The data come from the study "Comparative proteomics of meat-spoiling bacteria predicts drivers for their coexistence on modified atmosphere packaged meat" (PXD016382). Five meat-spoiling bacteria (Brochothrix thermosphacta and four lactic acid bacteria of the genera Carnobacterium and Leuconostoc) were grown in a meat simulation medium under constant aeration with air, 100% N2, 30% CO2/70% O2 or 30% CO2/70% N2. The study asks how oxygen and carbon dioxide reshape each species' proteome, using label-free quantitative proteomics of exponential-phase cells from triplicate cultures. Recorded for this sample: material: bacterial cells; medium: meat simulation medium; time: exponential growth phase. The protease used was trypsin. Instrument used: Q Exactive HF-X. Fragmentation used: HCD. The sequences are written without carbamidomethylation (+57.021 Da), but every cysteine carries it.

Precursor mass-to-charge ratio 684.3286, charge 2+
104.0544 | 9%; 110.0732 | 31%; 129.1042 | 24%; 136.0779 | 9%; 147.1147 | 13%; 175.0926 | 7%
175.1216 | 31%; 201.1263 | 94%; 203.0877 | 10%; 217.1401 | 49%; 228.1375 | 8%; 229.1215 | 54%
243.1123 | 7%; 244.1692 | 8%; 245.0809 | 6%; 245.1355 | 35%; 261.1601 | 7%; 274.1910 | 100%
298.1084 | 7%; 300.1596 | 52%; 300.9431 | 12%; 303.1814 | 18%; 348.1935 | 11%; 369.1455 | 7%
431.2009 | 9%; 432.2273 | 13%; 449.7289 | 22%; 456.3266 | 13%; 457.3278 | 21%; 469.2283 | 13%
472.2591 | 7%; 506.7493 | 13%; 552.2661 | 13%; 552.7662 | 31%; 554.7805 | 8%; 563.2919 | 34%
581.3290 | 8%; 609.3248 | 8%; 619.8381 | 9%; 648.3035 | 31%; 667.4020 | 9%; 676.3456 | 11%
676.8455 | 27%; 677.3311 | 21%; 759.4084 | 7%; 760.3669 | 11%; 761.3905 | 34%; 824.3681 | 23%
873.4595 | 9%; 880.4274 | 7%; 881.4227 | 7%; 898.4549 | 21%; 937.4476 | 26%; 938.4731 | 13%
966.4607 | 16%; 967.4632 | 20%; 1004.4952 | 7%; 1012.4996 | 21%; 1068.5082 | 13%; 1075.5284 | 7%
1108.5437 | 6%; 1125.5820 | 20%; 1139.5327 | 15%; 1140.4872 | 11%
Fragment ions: 147.1147 [y1 +K]; 261.1601 [y2 +N]; 348.1935 [y3 +S]; 563.2919 [y5 +SQ]; 677.3311 [y6 +N]; 824.3681 [y7 +M(+15.99)]; 937.4476 [y8 +L]; 469.2283 [y8 2+]; 1139.5327 [y10 +AM]; 229.1215 [b2 +DI]; 300.1596 [b3 +A]; 431.2009 [b4 +M]; 129.1042 [y1-H2O]; 760.3669 [y7-CH4SO]; 873.4595 [y8-CH4SO]; 1004.4952 [y9-CH4SO]; 1075.5284 [y10-CH4SO]; 201.1263 [a2]; 104.0544 [imm. M]
Call: DIAMLM(+15.99)NSQSNK (99%)
Mods: oxidation on M6 | Chemical formula: C54H94N16O21S2 | Matched intensity: 36% | Backbone bonds with an ion: 9 of 11 | Source protein: Glycosyl transferase family 1 domain-containing protein (CNY62_04685, A0A1D2LXV5) | Protein positions: 523-534 | Measured neutral mass: 1366.643 Da | Order not fixed by the main ion series: D1-I2, S8-Q9